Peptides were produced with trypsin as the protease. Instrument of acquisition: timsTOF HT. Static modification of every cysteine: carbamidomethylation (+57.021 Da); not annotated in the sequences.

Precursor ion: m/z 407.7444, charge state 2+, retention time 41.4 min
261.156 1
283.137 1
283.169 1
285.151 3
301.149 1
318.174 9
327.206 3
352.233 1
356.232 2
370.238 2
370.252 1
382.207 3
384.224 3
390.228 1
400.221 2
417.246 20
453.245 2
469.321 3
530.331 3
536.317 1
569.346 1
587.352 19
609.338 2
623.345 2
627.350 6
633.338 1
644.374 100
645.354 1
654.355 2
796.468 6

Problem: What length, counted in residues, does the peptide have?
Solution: 9 amino acid residues.

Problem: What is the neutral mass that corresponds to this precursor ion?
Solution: 813.474 Da = 2 × (m/z − 1.00728).

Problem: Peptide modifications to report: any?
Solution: The answer is no.

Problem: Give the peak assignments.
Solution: y2+ +NK 261.16; y3+ +G 318.17; y4+ +V 417.25; y5+ +I 530.33; y6+ +G 587.35; y7+ +G 644.37; y3-NH3+ 301.15; y4-NH3+ 400.22; y7-NH3+ 627.35; b7-H2O+ 536.32; int GGIV 327.21; int IVGN 384.22

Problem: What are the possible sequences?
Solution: GLGGIVGNK 99%